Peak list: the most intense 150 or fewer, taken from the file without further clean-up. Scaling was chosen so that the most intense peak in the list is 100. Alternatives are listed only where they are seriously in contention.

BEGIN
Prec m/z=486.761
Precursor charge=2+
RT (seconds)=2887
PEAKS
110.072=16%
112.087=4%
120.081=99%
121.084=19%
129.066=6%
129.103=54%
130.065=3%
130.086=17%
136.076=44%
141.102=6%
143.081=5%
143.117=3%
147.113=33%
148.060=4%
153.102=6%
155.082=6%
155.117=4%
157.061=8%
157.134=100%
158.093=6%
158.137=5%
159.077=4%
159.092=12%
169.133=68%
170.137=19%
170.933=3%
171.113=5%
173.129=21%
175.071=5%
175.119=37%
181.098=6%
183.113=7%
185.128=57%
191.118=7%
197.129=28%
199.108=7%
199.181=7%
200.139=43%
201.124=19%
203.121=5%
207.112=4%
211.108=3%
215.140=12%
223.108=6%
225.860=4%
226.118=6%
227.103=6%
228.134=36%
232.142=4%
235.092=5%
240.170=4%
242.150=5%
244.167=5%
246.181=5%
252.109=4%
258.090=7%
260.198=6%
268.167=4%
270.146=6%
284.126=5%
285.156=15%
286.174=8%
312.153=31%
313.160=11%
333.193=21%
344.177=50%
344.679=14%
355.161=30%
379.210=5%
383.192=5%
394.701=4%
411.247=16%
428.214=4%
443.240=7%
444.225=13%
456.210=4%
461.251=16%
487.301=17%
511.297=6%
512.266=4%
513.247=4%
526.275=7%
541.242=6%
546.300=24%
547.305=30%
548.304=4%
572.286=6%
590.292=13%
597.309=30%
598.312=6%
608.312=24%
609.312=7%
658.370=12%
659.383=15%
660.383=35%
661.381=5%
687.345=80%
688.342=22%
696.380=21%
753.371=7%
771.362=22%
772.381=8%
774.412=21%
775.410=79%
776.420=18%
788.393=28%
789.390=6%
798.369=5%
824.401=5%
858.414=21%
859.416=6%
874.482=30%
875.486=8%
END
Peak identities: 157.134 a2, 687.345 y5, 185.128 b2, 129.103 y1-H2O, 344.177 y5^2+, 147.113 y1, 355.161 internal PEQ, 788.393 y6, 771.362 y6-NH3, 333.193 y2, 130.086 y1-NH3, 461.251 y3, 344.679 y5^2+ M+1, 590.292 y4, 444.225 y3-NH3, 159.092 imm. W, 286.174 b3, 443.240 y3-H2O, 541.242 internal PEQW, 789.390 y6 M+1, 572.286 y4-H2O, 158.137 a2 M+1, 268.167 b3-H2O, 456.210 internal TPEQ, 512.266 b5, 394.701 y6^2+
Candidates: {"ALTPEQWK": "almost certain, 99%"}
Mods: none | Formula: C45H69N11O13 | Calculated monoisotopic mass: 971.5076 Da | Share of listed intensity explained: 33% | Species: Solanum lycopersicum | Precursor neutral mass: 971.507 Da | Order not fixed by the main ion series: A1-L2

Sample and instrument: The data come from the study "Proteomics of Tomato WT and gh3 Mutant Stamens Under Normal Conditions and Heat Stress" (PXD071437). organism=Solanum lycopersicum. Recorded for this sample: strain: Micro-Tom; material: stamens from 10 mm floral buds. Digest: trypsin. Measurements were performed with Q Exactive as the instrument.